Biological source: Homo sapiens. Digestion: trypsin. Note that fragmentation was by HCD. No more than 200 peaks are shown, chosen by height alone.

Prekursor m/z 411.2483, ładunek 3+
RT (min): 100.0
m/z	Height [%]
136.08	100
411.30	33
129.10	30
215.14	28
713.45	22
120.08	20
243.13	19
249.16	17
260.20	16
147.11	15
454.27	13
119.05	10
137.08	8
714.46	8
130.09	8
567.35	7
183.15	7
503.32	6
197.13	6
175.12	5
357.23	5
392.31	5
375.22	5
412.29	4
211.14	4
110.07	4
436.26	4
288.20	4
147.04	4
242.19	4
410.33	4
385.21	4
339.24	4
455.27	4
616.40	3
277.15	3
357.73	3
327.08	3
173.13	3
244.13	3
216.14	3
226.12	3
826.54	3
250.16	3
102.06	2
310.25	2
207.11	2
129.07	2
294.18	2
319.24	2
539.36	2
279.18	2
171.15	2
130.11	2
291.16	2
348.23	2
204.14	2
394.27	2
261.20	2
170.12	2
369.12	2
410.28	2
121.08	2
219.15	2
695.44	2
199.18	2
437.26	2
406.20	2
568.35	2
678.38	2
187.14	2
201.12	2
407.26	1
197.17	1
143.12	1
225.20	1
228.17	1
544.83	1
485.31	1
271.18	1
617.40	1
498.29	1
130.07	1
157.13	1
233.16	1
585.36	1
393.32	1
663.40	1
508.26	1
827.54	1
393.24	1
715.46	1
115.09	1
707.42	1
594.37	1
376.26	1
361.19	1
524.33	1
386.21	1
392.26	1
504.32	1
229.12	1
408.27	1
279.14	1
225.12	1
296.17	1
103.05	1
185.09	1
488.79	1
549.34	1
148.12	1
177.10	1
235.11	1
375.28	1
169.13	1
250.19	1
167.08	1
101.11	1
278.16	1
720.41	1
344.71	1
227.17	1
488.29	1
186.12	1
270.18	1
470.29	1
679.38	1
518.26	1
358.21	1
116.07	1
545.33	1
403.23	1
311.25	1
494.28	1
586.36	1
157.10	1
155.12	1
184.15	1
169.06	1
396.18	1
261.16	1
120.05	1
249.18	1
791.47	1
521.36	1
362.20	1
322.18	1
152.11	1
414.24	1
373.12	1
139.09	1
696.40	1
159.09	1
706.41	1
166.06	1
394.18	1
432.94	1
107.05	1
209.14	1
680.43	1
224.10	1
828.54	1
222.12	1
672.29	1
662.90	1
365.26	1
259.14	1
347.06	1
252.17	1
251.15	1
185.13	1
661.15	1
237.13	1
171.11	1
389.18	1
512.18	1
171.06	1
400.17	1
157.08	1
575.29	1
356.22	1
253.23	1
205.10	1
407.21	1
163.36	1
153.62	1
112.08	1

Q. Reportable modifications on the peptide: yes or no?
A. No, none to report.

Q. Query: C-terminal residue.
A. K, lysine.

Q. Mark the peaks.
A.
y1 +K	147.11
y2 +L	260.20
y3 +D	375.22
y4 +K	503.32
y5 +L	616.40
y6 +P	713.45
y6++	357.23
y7 +I	826.54
b2 +YL	277.15
b3 +E	406.20
y1-H2O	129.10
y1-NH3	130.09
y2-H2O	242.19
y4-H2O	485.31
y6-H2O	695.44
y6-H2O++	348.23
a2	249.16
int. IP-CO	183.15
int. DL-CO	201.12
int. IP	211.14
int. LE-CO	215.14
int. LE-H2O	225.12
int. DL	229.12
int. LE	243.13
int. PLK	339.24
int. LEI	356.22
int. PLKD	454.27
int. PLKDL	567.35
Imm-K	101.11
Imm-E	102.06
Imm-Y	136.08
y1-H2O isotope	130.11
Imm-Y isotope	137.08
y1 isotope	148.12
int. IP-CO isotope	184.15
int. LE-CO isotope	216.14
a2 isotope	250.16
y2 isotope	261.20
b2 isotope	278.16
y6++ isotope	357.73
int. PLKD isotope	455.27
y4 isotope	504.32
int. PLKDL isotope	568.35
y5 isotope	617.40
y6 isotope	714.46
y6 2nd isotope	715.46
y7 isotope	827.54

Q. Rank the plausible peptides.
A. YLEIPLKDLK (near certain)

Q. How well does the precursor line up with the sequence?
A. Compared with the calculated m/z (411.2481), the error amounts to +0.6 ppm.